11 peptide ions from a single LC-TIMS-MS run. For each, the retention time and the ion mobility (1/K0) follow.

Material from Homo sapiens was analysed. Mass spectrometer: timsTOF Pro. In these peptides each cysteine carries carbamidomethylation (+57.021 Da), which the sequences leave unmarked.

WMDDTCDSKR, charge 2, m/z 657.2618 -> 1/K0 0.956, RT 21.6 min
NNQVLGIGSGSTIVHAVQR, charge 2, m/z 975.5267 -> 1/K0 1.284, RT 55.0 min
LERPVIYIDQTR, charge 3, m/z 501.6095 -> 1/K0 0.802, RT 46.0 min
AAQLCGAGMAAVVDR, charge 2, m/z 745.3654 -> 1/K0 1.028, RT 50.5 min
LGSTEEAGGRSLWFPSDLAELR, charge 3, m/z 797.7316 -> 1/K0 0.937, RT 89.4 min
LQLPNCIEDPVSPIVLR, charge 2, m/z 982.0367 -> 1/K0 1.159, RT 86.4 min
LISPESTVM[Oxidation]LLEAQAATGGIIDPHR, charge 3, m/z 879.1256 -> 1/K0 1.097, RT 94.0 min
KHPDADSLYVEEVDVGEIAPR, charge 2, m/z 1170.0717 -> 1/K0 1.246, RT 61.7 min
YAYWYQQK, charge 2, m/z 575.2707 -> 1/K0 0.907, RT 40.7 min
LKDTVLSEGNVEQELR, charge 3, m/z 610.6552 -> 1/K0 0.863, RT 51.3 min
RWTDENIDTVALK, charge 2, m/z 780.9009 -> 1/K0 1.046, RT 50.0 min